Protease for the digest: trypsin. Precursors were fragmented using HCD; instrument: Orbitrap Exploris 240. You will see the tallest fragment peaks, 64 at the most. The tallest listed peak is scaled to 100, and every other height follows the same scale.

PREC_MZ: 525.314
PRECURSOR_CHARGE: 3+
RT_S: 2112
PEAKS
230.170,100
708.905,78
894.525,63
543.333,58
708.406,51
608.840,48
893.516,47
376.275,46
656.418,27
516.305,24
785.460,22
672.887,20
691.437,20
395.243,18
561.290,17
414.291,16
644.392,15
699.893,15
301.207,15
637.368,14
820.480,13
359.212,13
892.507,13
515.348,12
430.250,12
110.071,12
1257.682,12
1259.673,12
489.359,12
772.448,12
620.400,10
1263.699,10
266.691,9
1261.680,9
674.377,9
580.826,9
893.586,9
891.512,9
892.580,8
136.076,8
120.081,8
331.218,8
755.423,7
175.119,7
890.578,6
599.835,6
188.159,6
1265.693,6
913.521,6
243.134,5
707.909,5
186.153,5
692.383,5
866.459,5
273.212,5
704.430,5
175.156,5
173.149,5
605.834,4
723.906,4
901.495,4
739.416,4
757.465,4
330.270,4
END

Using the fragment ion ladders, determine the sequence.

Precursor m/z 525.314, charge 3+, neutral mass 1572.920 Da.

b series, read from the N-terminus, starting from a proton (1.007):
b1 301.207: +300.200 = A with the terminal +229.16
b2 414.291: +113.084 = L/I
b3 543.333: +129.042 = E
b4 656.418: +113.085 = L/I
b5 785.460: +129.042 = E
b6 913.521: +128.061 = Q
Interval from the last b ion to the full peptide (MH+ less H2O): 642.40 = a stretch that the mass alone does not identify

From these steps alone: [TMT6plex]-ALELEQ<642.40>. I and L are not distinguished.

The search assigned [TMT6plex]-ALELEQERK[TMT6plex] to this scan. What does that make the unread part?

642.40: ERK[TMT6plex], 642.402 by calculation
The peptide's calculated mass is 1572.924 Da.

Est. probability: 99%
Peak labels:
ion	m/z
intact tag	230.170
y2(2+)	266.691
a1	273.212
b1	301.207
y1	376.275
y4(2+)	395.243
b2	414.291
y6(2+)	516.305
b3	543.333
y7(2+)	580.826
b8(2+)	599.835
y8(2+)	637.368
y3-17	644.392
b4	656.418
a5	757.465
y4-17	772.448
b5	785.460
y5-17	901.495
b6	913.521